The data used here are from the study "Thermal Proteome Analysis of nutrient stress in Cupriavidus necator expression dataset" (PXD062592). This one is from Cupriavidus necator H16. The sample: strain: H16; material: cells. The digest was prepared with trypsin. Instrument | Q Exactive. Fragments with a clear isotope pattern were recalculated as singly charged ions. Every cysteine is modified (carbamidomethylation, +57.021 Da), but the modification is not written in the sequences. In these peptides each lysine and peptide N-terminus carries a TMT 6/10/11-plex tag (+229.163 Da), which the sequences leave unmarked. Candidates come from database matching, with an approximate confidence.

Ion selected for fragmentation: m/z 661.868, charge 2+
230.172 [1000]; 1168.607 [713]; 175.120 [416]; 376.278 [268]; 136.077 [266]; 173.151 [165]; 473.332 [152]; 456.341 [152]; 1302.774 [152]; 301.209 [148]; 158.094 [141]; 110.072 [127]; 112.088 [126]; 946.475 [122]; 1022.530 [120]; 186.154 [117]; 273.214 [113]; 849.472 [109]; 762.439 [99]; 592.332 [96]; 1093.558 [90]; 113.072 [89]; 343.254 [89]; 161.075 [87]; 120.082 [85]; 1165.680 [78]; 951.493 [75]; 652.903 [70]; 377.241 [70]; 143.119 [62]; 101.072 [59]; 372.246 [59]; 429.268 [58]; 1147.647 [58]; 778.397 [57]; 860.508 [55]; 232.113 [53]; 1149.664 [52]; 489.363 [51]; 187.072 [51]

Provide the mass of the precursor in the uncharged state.
(m/z − 1.00728) × 2 = 1321.721 Da.

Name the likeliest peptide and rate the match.
AAGYAVSLGER
Match confidence: confident, 99%
Could also be: none close

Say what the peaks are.
cleaved tag 230.172, y1 175.120, imm Y 136.077, b1 301.209, y1-NH3 158.094, imm R-NH3 112.088, y10 1022.530, a1 273.214, b7 849.472, b6 762.439, b4 592.332, y9 951.493, b2 372.246, b3 429.268

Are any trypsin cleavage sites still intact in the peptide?
Zero missed sites.

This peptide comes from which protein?
IclR family transcriptional regulator (H16_A1299, Q0KC32), residues 183 to 193.

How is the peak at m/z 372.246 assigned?
The ion b2 accounts for m/z 372.246: the first 2 residues (AA), charge 1+.